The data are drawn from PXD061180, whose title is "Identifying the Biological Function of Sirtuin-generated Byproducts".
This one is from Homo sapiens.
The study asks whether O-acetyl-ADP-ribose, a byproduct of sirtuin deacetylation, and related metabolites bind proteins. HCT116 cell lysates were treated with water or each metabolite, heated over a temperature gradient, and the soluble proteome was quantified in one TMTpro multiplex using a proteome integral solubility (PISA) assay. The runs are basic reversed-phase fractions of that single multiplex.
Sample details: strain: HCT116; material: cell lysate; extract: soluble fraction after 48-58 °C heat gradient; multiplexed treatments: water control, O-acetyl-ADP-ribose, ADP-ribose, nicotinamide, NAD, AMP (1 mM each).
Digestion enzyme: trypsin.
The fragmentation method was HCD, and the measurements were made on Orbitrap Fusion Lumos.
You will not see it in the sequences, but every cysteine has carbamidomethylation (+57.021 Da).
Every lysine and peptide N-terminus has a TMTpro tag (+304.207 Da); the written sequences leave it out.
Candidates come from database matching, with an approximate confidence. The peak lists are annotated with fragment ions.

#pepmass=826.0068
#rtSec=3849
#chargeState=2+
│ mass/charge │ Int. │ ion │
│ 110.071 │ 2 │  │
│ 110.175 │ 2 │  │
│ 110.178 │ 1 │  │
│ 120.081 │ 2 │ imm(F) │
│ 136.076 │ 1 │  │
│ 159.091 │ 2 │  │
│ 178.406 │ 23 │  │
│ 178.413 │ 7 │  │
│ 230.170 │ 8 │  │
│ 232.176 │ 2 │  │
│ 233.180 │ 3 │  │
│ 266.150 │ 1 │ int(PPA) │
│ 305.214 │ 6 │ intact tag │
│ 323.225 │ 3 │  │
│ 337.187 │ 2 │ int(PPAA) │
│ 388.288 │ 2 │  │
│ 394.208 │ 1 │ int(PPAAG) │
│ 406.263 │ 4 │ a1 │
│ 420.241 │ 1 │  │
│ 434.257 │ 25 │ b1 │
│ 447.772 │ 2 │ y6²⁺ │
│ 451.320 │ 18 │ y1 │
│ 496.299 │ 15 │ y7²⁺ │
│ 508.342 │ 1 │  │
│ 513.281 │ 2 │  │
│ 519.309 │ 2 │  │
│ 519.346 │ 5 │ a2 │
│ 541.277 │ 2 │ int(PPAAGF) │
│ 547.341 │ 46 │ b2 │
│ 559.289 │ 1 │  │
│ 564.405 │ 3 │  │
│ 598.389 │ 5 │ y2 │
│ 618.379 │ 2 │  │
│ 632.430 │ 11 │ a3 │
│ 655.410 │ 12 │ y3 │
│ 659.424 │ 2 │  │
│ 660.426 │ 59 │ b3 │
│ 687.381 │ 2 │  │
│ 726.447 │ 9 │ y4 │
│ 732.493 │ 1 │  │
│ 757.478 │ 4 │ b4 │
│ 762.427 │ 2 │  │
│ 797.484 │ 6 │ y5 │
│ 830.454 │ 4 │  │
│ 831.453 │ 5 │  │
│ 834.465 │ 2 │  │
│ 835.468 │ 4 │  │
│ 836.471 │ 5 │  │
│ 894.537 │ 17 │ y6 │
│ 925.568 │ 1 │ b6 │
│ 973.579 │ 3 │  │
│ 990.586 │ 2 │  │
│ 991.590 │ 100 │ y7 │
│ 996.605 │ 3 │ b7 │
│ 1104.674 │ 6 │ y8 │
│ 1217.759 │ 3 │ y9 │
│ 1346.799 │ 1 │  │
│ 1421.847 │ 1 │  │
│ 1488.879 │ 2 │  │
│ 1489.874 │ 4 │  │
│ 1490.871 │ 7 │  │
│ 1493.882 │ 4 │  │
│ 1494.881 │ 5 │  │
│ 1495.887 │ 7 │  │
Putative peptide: ELLPPAAGFK (confident)
Elemental formula: C66[13C]14H129N13[15N]4O19
Theoretical neutral mass: 1650.0002 Da
Error: -0.7 ppm
From protein: Xyloside xylosyltransferase 1 (XXYLT1, Q8NBI6)
Location: 157-166
Taxon: Homo sapiens
Measured neutral mass: 1649.999 Da
Order not fixed by the main ion series: none